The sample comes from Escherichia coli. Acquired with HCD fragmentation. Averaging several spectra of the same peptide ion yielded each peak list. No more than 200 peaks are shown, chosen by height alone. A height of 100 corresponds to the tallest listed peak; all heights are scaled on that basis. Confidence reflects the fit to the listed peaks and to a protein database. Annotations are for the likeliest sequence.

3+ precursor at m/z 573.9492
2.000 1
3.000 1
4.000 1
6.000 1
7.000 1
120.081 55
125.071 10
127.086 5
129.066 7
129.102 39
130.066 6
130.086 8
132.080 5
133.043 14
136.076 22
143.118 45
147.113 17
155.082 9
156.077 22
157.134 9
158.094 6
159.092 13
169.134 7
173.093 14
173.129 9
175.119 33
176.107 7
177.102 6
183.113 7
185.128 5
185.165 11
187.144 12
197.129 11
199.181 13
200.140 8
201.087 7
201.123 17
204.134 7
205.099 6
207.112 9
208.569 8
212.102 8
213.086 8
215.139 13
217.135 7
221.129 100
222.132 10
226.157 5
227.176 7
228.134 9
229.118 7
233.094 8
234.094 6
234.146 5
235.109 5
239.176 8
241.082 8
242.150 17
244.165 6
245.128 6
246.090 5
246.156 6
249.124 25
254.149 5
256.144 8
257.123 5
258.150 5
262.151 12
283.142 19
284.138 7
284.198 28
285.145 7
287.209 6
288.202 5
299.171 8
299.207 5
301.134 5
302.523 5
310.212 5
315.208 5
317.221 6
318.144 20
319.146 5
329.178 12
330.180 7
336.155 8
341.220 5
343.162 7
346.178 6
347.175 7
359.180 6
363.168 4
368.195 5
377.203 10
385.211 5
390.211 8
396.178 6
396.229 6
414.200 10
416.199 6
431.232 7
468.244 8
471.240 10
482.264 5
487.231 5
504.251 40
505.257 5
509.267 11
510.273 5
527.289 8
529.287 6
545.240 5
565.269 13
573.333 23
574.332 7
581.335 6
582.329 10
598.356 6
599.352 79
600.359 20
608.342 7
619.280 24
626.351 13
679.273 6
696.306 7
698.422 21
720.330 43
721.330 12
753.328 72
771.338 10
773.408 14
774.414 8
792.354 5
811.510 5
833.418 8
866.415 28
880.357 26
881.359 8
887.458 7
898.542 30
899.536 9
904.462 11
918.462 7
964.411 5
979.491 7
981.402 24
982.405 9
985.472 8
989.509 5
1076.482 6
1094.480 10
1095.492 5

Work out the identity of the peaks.
y1 +R 175.119, y2 +S 262.151, y3 +Q 390.211, y4 +N 504.251, y5 +D 619.280, y6 +T 720.330, y7 +C[Carbamidomethyl] 880.357, y8 +T 981.402, y9 +L 1094.480, b2 +AG 129.066, b3 +L 242.150, b4 +G 299.171, b5 +D 414.200, b6 +L 527.289, b7 +V 626.351, y1-NH3 158.094, y2-NH3 245.128, y4-NH3 487.231, y5-H2O++ 301.134, y9-H2O 1076.482, b6-H2O 509.267, b7-H2O 608.342, a7 598.356, int. GLG 228.134, int. GLGD 343.162, int. GDLV 385.211, imm. C(cam) 133.043, y4 isotope 505.257, b6-H2O isotope 510.273, y6 isotope 721.330, y7 isotope 881.359, y8 isotope 982.405, y9 isotope 1095.492

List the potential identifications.
AGLGDLVLTC[Carbamidomethyl]TDNQSR (0.99)

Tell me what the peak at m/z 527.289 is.
m/z 527.289 is labelled b6, which refers to the first 6 residues (AGLGDL), charge 1+.

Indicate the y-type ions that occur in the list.
y1, y2, y3, y4, y5, y6, y7, y8 and y9.

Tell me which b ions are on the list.
b2, b3, b4, b5, b6 and b7.